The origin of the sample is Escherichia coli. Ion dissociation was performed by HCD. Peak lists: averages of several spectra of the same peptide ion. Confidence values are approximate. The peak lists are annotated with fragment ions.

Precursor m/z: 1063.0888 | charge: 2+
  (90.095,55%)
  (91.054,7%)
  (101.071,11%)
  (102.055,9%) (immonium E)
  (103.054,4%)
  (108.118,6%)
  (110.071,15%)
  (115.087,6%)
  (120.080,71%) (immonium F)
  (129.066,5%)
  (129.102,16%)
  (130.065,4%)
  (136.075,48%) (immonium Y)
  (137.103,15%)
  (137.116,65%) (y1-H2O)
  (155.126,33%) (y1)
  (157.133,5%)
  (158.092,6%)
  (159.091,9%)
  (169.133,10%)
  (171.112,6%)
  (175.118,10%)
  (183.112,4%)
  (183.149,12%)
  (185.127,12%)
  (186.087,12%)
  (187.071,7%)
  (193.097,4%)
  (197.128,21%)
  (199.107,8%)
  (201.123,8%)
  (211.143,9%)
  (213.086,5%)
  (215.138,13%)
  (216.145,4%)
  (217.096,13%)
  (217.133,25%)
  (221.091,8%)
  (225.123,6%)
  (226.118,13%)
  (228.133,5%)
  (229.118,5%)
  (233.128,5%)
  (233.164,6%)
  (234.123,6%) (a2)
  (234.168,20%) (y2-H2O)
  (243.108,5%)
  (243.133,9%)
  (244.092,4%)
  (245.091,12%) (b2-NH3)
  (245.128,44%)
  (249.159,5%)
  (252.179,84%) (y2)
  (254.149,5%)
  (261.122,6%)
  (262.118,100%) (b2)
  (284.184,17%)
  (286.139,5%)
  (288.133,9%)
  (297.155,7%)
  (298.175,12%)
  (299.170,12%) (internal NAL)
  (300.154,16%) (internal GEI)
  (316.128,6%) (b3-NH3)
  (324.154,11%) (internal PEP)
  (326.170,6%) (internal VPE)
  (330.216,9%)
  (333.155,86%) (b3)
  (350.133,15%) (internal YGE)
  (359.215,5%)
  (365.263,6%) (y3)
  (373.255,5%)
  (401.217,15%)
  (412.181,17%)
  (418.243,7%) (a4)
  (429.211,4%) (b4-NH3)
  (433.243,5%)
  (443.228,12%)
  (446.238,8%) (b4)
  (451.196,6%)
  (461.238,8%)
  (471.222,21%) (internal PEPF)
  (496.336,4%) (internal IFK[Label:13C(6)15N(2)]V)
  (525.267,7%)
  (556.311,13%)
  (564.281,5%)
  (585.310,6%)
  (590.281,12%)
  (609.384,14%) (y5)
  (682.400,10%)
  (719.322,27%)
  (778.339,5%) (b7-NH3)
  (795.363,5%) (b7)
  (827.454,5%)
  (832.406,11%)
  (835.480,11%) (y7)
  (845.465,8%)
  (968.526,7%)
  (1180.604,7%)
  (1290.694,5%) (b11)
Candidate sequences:
* FNALYGEIFK[Label:13C(6)15N(2)]VPEPFIPK[Label:13C(6)15N(2)] | 99%
Intensity explained: 49%
Order not shown by the fragments: F1-N2, Y5-E7, I8-V11, P12-E13, P14-F15